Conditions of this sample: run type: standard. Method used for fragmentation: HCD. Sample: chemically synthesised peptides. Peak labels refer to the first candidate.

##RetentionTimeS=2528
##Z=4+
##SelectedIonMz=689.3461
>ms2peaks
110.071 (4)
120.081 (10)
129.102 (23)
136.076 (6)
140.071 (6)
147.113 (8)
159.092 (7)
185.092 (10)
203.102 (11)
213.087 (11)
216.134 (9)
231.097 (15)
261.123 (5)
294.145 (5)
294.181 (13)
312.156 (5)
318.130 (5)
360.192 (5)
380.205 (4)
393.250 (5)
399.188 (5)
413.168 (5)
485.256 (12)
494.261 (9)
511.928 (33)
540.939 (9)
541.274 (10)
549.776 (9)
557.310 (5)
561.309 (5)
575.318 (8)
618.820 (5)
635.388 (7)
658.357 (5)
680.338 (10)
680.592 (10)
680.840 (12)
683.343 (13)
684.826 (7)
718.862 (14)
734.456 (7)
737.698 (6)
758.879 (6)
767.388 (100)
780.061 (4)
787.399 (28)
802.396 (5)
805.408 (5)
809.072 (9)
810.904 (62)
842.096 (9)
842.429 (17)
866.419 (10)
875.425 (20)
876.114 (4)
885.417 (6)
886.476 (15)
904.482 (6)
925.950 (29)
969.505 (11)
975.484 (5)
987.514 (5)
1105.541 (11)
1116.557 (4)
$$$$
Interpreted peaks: [(147.113, "y1 +K"), (294.181, "y2 +F"), (393.250, "y3 +V"), (635.388, "y5 +NK"), (734.456, "y6 +V"), (561.309, "y9 2+ +SNW"), (618.820, "y10 2+ +D"), (683.343, "y11 2+ +E"), (718.862, "y12 2+ +A"), (767.388, "y13 2+ +P"), (511.928, "y13 3+"), (810.904, "y14 2+ +S"), (540.939, "y14 3+"), (875.425, "y15 2+ +E"), (925.950, "y16 2+ +T"), (975.484, "y17 2+ +V"), (1105.541, "y19 2+ +PY"), (780.061, "y20 3+ +K"), (809.072, "y21 3+ +S"), (842.096, "y22 3+ +V"), (231.097, "b2 +ET"), (805.408, "b7"), (904.482, "b8 +V"), (129.102, "y1-H2O"), (758.879, "y13-NH3 2+"), (802.396, "y14-NH3 2+"), (866.419, "y15-H2O 2+"), (213.087, "b2-H2O"), (312.156, "b3-H2O"), (399.188, "b4-H2O"), (787.399, "b7-H2O"), (987.514, "b9-H2O"), (494.261, "b9-H2O 2+"), (1116.557, "b10-H2O"), (203.102, "a2"), (185.092, "int(SP)"), (216.134, "int(SK)"), (261.123, "int(PY)"), (318.130, "int(TES)"), (360.192, "int(PYV)"), (413.168, "int(PAED)"), (120.081, "imm. F"), (136.076, "imm. Y"), (159.092, "imm. W"), (541.274, "y14 3+ M+1"), (842.429, "y22 3+ M+1")]
Putative peptide: ETVSKPYVTESPAEDSNWVNKVFK (99%)
Modified residues: none
Molecular formula: C124H188N30O41
Calculated monoisotopic mass: 2753.3548 Da
Error: +0.2 ppm
Matched intensity: 82%
Observed mass: 2753.355 Da
Residues whose order the peaks leave open: E1-T2, P6-Y7, S16-W18, N20-K21